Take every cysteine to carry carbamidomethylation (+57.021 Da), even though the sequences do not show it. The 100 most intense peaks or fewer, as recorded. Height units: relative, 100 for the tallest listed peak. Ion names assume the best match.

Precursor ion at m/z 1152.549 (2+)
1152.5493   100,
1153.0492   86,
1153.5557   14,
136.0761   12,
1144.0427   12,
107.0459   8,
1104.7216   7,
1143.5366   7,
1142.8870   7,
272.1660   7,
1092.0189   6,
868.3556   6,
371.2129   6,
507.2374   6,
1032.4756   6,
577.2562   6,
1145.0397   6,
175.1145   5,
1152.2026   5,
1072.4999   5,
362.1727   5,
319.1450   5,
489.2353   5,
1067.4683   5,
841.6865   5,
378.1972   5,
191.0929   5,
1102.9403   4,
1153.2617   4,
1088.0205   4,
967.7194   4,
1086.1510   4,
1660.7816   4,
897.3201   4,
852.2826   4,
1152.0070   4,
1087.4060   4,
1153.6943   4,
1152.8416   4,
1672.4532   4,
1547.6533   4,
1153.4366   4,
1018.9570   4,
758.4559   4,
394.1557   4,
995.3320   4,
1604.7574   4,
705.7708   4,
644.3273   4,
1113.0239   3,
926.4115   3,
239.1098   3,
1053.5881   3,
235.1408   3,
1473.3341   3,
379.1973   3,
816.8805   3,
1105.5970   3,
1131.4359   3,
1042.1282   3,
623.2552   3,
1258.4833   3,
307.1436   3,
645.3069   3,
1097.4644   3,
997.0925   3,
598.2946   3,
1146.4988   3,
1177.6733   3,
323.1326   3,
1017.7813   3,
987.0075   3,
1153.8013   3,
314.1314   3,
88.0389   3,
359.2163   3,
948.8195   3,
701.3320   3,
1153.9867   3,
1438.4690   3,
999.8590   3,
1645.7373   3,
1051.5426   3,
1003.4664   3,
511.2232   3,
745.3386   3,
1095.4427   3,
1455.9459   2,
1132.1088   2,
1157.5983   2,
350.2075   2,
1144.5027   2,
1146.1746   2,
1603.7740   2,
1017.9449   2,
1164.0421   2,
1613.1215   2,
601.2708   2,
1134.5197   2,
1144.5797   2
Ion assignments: 272.1660 [y2 +PR], 1157.5983 [y10], 1603.7740 [y14], 1088.0205 [y19(2+)], 394.1557 [b3 +ETY], 507.2374 [b4 +I], 701.3320 [b6 +HG], 1032.4756 [b9 +PYA], 1547.6533 [b14], 1660.7816 [b15 +I], 745.3386 [y13-NH3(2+)], 489.2353 [b4-H2O], 1143.5366 [precursor-H2O(2+)], 1144.0427 [precursor-NH3(2+)], 1152.5493 [precursor(2+)], 88.0389 [imm(D)], 136.0761 [imm(Y)], 1153.0492 [precursor(2+) isotope], 1153.5557 [precursor(2+) 2nd isotope]
First choice: ETYIHGPYADDAVDILCVPR
Reliability: secure, 99%
Chemical formula: C102H154N26O33S
Theoretical neutral mass: 2303.0892 Da
Intensity explained: 49%
Bond coverage: 9 of 19
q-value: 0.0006
Protein match: Phosphodiesterase (HFX_1589, I3R4Y5)
Position in protein: 413-432
Neutral mass: 2303.083 Da
Order not fixed by the main ion series: T2-Y3, H5-G6, P7-A9, D11-D14, L16-V18, P19-R20

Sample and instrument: Organism: Haloferax mediterranei ATCC 33500. Sample conditions: strain: R-4 (ATCC 33500); material: membrane fraction (detergent micelles); genotype: wild type; treatment: anaerobic with 50 mM nitrate (denitrifying); time: 6 days anaerobic incubation; medium: 20% salt water with 0.5% yeast extract; extract: Triton X-100 solubilised membrane proteins; method: reversed-phase peptide LC, positive ESI QTOF, Auto MS/MS. Enzymatic digestion was performed using trypsin. These are CID spectra.